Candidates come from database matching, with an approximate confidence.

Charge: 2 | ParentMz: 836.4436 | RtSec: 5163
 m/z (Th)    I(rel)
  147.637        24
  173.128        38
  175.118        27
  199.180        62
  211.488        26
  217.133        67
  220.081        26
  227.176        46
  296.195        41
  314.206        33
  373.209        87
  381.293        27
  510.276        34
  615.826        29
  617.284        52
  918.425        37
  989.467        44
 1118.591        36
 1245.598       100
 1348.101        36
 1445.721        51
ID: LLSLGAQANFFHPEK (very likely)
Chemical formula: C78H118N20O21; Intensity explained: 54%; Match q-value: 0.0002; Measured neutral mass: 1670.873 Da; Order taken from the database: G5-Q7, A8-F11, P13-K15
Matched peaks:
1245.60: y11
373.21: y3
199.18: a2
1445.72: y13
227.18: b2
989.47: y8
296.20: b3-H2O
510.28: y4
314.21: b3

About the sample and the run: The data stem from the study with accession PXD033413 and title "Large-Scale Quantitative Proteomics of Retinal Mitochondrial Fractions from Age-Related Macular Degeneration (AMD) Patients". Biological source: Homo sapiens. The sample: material: retinal pigment epithelium, organelle-enriched fraction; clinical group: early AMD (Minnesota Grading System stage 2). The proteins had been digested by trypsin. These spectra were measured on Orbitrap Fusion Lumos.